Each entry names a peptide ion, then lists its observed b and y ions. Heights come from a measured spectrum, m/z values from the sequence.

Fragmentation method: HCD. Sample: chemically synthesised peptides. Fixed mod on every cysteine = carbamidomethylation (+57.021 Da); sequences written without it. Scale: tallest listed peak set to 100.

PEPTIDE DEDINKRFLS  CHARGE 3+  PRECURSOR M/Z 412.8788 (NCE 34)
106.050;79 y1, 219.134;14 y2, 245.077;39 b2, 325.703;5 y5 2+, 360.104;11 b3,
366.202;3 y3, 382.724;59 y6 2+, 436.217;2 b7 2+, 439.266;52 y7 2+, 496.780;100 y8 2+,
522.303;30 y4, 561.301;17 y9 2+, 566.293;3 b9 2+, 650.398;26 y5, 764.441;56 y6,
877.525;2 y7

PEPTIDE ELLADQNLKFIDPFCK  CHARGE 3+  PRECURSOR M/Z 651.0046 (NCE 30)
147.113;7 y1, 243.134;21 b2, 276.136;5 y4 2+, 307.143;20 y2, 333.649;1 y5 2+,
356.218;7 b3, 454.212;6 y3, 463.726;2 y7 2+, 551.265;100 y4, 641.337;6 y10 2+,
666.292;41 y5, 670.341;9 b6, 705.366;2 y11 2+, 762.879;8 y12 2+, 779.376;22 y6,
798.398;15 y13 2+, 854.940;10 y14 2+, 926.444;46 y7, 1025.563;3 b9, 1281.666;3 y10

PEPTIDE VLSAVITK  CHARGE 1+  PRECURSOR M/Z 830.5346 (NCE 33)
147.113;14 y1, 213.160;28 b2, 248.160;34 y2, 300.192;17 b3, 361.245;55 y3,
371.229;100 b4, 460.313;24 y4, 470.297;83 b5, 531.350;11 y5, 583.381;11 b6,
618.382;20 y6, 684.429;6 b7, 731.466;5 y7

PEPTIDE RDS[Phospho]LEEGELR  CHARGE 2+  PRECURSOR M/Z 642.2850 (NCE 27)
175.119;31 y1, 272.135;51 b2, 288.203;100 y2, 439.134;14 b3, 474.267;33 y4,
603.310;21 y5, 681.260;19 b5, 732.352;16 y6, 810.303;18 b6, 845.436;56 y7,
996.367;56 b8, 1012.435;32 y8, 1109.451;15 b9

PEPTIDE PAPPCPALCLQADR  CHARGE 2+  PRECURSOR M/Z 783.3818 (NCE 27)
169.097;2 b2, 602.284;2 y10 2+, 650.810;3 y11 2+, 699.337;100 y12 2+, 734.855;2 y13 2+,
1043.530;5 y9, 1300.614;5 y11, 1397.666;1 y12

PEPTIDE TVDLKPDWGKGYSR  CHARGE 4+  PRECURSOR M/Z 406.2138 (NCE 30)
175.119;4 y1, 201.123;67 b2, 262.151;7 y2, 305.669;16 y5 2+, 316.150;4 b3,
334.180;24 y6 2+, 355.842;4 y9 3+, 398.540;5 y10 3+, 425.214;3 y3, 427.219;26 y7 2+,
436.235;6 y11 3+, 474.577;18 y12 3+, 482.236;10 y4, 483.245;2 b13 3+, 484.733;5 y8 2+,
507.600;2 y13 3+, 533.259;100 y9 2+, 597.307;38 y10 2+, 610.331;41 y5, 653.849;5 y11 2+,
667.352;66 y6, 711.362;11 y12 2+, 853.432;27 y7, 968.458;14 y8, 1065.511;22 y9

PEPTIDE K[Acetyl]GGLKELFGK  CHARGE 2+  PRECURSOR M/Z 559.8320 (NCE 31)
147.113;32 y1, 204.134;100 y2, 228.134;23 b2, 285.156;41 b3, 328.192;1 b6 2+,
351.203;46 y3, 361.216;1 y6 2+, 384.734;3 b7 2+, 398.240;17 b4, 446.269;11 y8 2+,
464.287;22 y4, 474.779;26 y9 2+, 486.779;1 b9 2+, 526.335;7 b5, 593.329;23 y5,
655.377;27 b6, 721.424;32 y6, 768.461;46 b7, 834.508;10 y7, 891.530;34 y8,
915.530;56 b8, 948.551;63 y9, 972.551;26 b9

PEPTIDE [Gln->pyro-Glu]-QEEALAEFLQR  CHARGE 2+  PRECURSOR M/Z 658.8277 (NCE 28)
175.119;10 y1, 241.082;19 b2, 303.178;12 y2, 370.124;53 b3, 416.262;13 y3,
438.751;2 y7 2+, 441.162;94 b4, 554.246;29 b5, 563.330;33 y4, 625.283;13 b6,
692.373;46 y5, 754.325;5 b7, 763.410;100 y6, 876.494;25 y7, 901.394;1 b8,
947.531;5 y8

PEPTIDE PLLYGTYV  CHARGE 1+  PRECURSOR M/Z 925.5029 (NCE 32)
211.144;100 b2, 281.150;16 y2, 324.228;91 b3, 487.292;17 b4, 544.313;7 b5,
602.282;10 y5, 645.361;14 b6, 715.366;4 y6, 808.424;6 b7

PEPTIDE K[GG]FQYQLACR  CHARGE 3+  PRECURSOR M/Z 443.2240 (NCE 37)
175.119;32 y1, 260.139;3 y4 2+, 335.150;25 y2, 390.214;23 b2, 406.187;87 y3,
518.272;47 b3, 519.271;100 y4, 647.329;19 y5, 681.336;11 b4, 809.394;2 b5,
810.393;10 y6

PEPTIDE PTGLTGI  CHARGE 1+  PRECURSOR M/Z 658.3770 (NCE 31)
132.102;6 y1, 199.108;31 b2, 256.129;100 b3, 290.171;38 y3, 369.213;82 b4,
460.277;9 y5, 470.261;24 b5, 527.282;26 b6, 561.324;8 y6

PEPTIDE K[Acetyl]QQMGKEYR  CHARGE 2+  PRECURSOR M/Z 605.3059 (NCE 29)
175.119;11 y1, 299.171;63 b2, 338.182;47 y2, 392.195;1 y6 2+, 427.230;34 b3,
456.224;7 y7 2+, 467.225;15 y3, 520.253;11 y8 2+, 558.270;8 b4, 595.320;7 y4,
615.292;1 b5, 652.341;45 y5, 743.387;1 b6, 783.382;48 y6, 872.429;21 b7,
911.440;100 y7, 1035.493;5 b8, 1039.499;18 y8